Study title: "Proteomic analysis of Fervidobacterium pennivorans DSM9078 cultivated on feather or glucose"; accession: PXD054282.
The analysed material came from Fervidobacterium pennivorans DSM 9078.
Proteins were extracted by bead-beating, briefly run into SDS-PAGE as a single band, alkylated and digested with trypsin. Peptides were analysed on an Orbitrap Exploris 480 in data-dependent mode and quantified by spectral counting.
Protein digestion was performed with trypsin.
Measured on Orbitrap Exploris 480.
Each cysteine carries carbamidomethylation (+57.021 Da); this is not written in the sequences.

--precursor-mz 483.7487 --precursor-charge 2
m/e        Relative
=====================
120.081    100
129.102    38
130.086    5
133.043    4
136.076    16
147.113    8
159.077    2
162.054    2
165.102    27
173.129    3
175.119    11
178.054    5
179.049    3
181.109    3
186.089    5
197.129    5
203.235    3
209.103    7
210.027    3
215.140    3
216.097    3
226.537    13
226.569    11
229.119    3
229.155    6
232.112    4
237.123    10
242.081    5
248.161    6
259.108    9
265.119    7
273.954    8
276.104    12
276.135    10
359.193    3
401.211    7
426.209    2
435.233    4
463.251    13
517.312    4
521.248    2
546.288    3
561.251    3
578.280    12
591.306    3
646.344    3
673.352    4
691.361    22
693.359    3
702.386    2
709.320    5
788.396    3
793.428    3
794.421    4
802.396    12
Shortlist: {"FQIDSQTK": "98%"}
Modified residues: none
Elemental formula: C42H67N11O15
Calculated mass: 965.4818 Da
Precursor error: +1.1 ppm
Bond coverage: 5 of 7
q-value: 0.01
Measured neutral mass: 965.483 Da
Order not shown by the fragments: F1-Q2, S5-Q6
Fragment matches:
120.081 imm F
129.102 y1-H2O
130.086 y1-NH3
147.113 y1
216.097 internal SQ
229.119 internal ID
248.161 y2
259.108 b2-NH3
276.135 b2
359.193 y3-NH3
401.211 y7-H2O 2+
463.251 y4
561.251 y5-NH3
578.280 y5
673.352 y6-H2O
691.361 y6
802.396 y7-NH3